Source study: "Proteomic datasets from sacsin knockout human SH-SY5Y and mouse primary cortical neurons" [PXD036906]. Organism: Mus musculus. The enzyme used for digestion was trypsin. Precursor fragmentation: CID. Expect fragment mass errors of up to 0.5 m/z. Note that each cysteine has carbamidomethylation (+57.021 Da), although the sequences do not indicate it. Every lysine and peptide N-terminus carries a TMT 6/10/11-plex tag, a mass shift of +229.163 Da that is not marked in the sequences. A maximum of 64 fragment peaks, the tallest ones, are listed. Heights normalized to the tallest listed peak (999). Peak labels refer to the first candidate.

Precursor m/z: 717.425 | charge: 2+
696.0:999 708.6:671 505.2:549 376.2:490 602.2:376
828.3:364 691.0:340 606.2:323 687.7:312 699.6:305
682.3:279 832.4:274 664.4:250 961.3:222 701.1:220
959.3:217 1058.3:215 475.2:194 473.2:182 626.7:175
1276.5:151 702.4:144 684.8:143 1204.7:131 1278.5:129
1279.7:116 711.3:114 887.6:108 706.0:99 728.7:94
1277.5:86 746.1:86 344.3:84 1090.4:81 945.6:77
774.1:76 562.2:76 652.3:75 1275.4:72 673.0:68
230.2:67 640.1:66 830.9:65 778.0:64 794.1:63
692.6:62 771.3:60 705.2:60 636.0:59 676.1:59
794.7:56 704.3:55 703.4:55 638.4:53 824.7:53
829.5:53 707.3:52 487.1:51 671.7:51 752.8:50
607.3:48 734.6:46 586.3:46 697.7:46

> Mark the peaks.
[(708.6, "p-H2O++"), (376.2, "y1+"), (602.2, "b3+"), (828.3, "b5+"), (606.2, "y3+"), (832.4, "y5+"), (961.3, "y6+"), (959.3, "b6+"), (1058.3, "b7+"), (475.2, "y2+"), (473.2, "b2+"), (702.4, "y4-NH3+"), (344.3, "b1+"), (1090.4, "y7+"), (703.4, "y4-NH3+ isotope"), (607.3, "y3+ isotope")]

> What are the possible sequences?
NEELIMVK
Certainty: 95%

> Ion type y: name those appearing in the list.
y1, y2, y3, y5, y6 and y7.